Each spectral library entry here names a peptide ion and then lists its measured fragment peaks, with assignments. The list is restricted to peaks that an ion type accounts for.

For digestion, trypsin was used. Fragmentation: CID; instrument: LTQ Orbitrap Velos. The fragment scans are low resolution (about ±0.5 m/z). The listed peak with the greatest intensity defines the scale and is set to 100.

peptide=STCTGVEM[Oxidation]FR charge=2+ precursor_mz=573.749
189.07 6 b2
274.03 11 b3-H2O
322.13 12 y2
375.09 10 b4-H2O
393.15 7 b4
428.28 12 y7^2
432.09 11 b5-H2O
450.14 5 b5
469.19 21 y3
479.80 32 y8^2
521.22 9 y9-H2O^2 or a6
531.17 18 b6-H2O
564.68 11 precursor-H2O^2
598.19 100 y4
599.13 27 y4 M+1
697.24 29 y5
698.23 9 y5 M+1
754.27 76 y6
755.23 26 y6 M+1
855.27 30 y7
856.26 13 y7 M+1
958.25 40 y8
959.22 20 y8 M+1
Certainty: near certain, 99%